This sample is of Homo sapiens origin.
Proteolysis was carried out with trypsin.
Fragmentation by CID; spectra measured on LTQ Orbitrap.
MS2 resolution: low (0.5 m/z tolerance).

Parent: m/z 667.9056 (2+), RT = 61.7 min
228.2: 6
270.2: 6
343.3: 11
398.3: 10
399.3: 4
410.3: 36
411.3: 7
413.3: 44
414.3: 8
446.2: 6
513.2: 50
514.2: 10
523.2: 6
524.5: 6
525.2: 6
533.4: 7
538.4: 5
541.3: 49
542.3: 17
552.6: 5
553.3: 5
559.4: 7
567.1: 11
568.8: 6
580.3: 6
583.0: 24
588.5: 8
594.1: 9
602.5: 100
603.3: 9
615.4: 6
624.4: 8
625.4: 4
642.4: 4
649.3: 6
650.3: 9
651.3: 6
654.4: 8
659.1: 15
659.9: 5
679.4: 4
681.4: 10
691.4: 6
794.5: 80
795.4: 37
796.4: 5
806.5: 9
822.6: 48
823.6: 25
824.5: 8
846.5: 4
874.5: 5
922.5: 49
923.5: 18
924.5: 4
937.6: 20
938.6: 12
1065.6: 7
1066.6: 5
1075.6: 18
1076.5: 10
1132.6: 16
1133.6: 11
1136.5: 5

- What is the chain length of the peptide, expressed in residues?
  The peptide has 13 residues.

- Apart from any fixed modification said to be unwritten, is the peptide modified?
  No modification to report.

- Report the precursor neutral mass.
  The m/z less the proton mass (1.00728), all multiplied by 2, is 1333.797 Da.

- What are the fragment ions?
  y4	413.3
y5	541.3
y6	654.4
y8	822.6
y9	937.6
y10	1065.6
y10^2	533.4
y11^2	583.0
b3	270.2
b4	398.3
b5	513.2
b7	681.4
b8	794.5
b9	922.5
b11	1132.6
b11^2	567.1
b12^2	602.5
parent-H2O^2	659.1
b4 M+1	399.3
y4 M+1	414.3
b5 M+1	514.2
y5 M+1	542.3
b8 M+1	795.4
y8 M+1	823.6
b9 M+1	923.5
y9 M+1	938.6
y10 M+1	1066.6
b11 M+1	1133.6

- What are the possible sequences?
  * AVVQDPALKPLAL (99%)

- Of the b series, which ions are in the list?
  b3, b4, b5, b7, b8, b9, b11 and b12.

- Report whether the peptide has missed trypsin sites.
  Count: 0.

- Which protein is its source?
  Carbonic anhydrase 2 (CA2, P00921, Bos taurus), residues 37 to 49.